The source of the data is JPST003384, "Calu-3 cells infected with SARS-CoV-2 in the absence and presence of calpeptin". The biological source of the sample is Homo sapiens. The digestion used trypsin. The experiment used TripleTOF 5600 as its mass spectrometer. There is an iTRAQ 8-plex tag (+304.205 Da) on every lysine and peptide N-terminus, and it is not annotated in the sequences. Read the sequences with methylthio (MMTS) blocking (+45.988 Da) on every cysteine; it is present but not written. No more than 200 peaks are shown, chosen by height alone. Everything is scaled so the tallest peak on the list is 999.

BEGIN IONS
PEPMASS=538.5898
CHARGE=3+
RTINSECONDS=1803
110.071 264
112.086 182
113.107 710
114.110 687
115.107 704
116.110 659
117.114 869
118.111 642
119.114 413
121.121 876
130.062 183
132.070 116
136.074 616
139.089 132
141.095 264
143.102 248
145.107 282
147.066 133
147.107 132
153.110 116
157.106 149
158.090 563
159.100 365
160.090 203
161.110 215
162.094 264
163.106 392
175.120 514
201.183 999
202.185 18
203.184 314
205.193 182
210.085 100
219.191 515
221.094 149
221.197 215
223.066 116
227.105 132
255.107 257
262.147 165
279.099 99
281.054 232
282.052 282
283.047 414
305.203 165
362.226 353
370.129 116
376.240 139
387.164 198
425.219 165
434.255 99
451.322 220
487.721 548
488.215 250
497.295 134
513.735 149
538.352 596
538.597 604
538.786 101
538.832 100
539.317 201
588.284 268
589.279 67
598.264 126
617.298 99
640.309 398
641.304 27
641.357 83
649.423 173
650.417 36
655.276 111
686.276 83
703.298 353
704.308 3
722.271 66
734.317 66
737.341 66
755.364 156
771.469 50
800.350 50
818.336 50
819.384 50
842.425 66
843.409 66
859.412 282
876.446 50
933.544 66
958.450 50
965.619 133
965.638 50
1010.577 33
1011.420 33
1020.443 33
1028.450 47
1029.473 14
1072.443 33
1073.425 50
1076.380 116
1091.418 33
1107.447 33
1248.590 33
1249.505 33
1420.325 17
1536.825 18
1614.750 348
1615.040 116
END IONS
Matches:
1. GYDDRDYYSR (confidence 0.99)
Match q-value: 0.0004
Source protein: Transformer-2 protein homolog beta (TRA2B, P62995)
Protein positions: 229-238
Stretches of unproven order: G1-D3
Peak labels: 112.086: immonium R-NH3, 113.107: reporter ion, 114.110: reporter ion, 115.107: reporter ion, 116.110: reporter ion, 117.114: reporter ion, 118.111: reporter ion, 119.114: reporter ion, 121.121: reporter ion, 136.074: immonium Y, 158.090: y1-NH3, 175.120: y1, 262.147: y2, 387.164: internal-DDR, 425.219: y3, 487.721: y7++, 497.295: a2, 513.735: b6++, 588.284: y4, 598.264: internal-RDYY, 686.276: y5-NH3, 703.298: y5, 704.308: y5 isotope, 737.341: b4-H2O, 755.364: b4, 859.412: y6, 1072.443: y8-NH3